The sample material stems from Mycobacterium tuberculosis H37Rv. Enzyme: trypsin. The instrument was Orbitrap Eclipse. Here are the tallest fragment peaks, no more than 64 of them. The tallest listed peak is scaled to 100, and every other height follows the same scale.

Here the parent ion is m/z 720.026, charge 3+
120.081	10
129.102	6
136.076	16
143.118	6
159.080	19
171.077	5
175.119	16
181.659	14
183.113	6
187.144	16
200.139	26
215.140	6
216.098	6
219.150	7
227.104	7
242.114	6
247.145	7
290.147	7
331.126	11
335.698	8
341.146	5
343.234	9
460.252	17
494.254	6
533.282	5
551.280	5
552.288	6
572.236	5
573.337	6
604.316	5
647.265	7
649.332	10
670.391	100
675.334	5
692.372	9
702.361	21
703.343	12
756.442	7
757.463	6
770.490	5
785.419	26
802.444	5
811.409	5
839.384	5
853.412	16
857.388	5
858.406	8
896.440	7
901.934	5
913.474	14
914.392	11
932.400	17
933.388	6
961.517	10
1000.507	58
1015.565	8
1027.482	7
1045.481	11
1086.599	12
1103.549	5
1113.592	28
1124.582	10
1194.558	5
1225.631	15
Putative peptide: TSASGDAGIDGIISQDPLGLDR
Match probability: 99%
Also possible: none close
Explained intensity: 50%
Cleavages seen: 11 of 21
Neutral mass: 2157.056 Da
Peak identities:
120.081	10 (n/a)
129.102	6 (n/a)
136.076	16 (n/a)
143.118	6 (n/a)
159.080	19 (n/a)
171.077	5 (b2-H2O)
175.119	16 (y1)
181.659	14 (n/a)
183.113	6 (n/a)
187.144	16 (n/a)
200.139	26 (n/a)
215.140	6 (n/a)
216.098	6 (int. SQ)
219.150	7 (n/a)
227.104	7 (n/a)
242.114	6 (b3-H2O)
247.145	7 (n/a)
290.147	7 (y2)
331.126	11 (int. SQD)
335.698	8 (y6^2+)
341.146	5 (int. QDP)
343.234	9 (n/a)
460.252	17 (y4)
494.254	6 (n/a)
533.282	5 (n/a)
551.280	5 (n/a)
552.288	6 (n/a)
572.236	5 (b7-H2O)
573.337	6 (y5)
604.316	5 (n/a)
647.265	7 (b8)
649.332	10 (n/a)
670.391	100 (y6)
675.334	5 (n/a)
692.372	9 (n/a)
702.361	21 (n/a)
703.343	12 (n/a)
756.442	7 (n/a)
757.463	6 (n/a)
770.490	5 (n/a)
785.419	26 (y7)
802.444	5 (n/a)
811.409	5 (n/a)
839.384	5 (n/a)
853.412	16 (n/a)
857.388	5 (n/a)
858.406	8 (n/a)
896.440	7 (y8-NH3)
901.934	5 (n/a)
913.474	14 (y8)
914.392	11 (b11-H2O)
932.400	17 (b11)
933.388	6 (n/a)
961.517	10 (n/a)
1000.507	58 (y9)
1015.565	8 (n/a)
1027.482	7 (b12-H2O)
1045.481	11 (b12)
1086.599	12 (n/a)
1103.549	5 (n/a)
1113.592	28 (y10)
1124.582	10 (n/a)
1194.558	5 (n/a)
1225.631	15 (n/a)